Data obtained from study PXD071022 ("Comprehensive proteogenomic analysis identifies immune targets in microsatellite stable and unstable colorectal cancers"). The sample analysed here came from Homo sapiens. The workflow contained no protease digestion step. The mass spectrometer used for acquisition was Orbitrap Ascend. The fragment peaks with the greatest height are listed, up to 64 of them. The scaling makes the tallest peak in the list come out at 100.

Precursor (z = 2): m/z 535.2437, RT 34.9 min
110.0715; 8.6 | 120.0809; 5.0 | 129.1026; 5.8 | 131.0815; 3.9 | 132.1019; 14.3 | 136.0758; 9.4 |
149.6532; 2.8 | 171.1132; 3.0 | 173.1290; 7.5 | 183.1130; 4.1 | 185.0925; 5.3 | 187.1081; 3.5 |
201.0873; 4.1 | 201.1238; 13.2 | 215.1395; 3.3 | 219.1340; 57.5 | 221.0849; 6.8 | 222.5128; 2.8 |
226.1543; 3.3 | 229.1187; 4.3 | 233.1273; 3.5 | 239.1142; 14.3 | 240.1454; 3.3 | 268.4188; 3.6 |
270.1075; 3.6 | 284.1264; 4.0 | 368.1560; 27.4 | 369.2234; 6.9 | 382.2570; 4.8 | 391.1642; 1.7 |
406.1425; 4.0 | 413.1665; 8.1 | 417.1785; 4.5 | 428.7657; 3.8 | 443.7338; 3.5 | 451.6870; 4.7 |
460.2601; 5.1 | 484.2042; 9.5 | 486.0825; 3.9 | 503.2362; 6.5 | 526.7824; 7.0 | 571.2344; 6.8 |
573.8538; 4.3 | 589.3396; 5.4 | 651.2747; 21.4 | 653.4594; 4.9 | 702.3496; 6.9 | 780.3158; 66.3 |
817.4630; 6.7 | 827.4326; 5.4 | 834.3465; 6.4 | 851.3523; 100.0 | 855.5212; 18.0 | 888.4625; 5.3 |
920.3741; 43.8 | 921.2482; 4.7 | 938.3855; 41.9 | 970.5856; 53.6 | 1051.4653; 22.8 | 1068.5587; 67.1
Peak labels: 851.3523 [b8+] | 780.3158 [b7+] | 219.1340 [y2+] | 920.3741 [b9-H2O+] | 938.3855 [b9+] | 368.1560 [b3+] | 651.2747 [b6+] | 239.1142 [b2+] | 132.1019 [y1+] | 201.1238 [y2-H2O+] | 484.2042 [int. PGEEA] | 110.0715 [imm H] | 413.1665 [int. EPGE] | 571.2344 [int. PGEEAS] | 417.1785 [b8-H2O++] | 201.0873 [int. EA] | 284.1264 [int. EPG]
Call: THEPGEEASL
How sure: 99%
Elemental formula: C44H68N12O19
Monoisotopic mass: 1068.4724 Da
Bonds covered: 6 of 9
Protein match: Protein ecdysoneless homolog (ECD, O95905)
Species: Homo sapiens
Measured neutral mass: 1068.473 Da
Residues the ladder does not order: T1-H2, P4-E6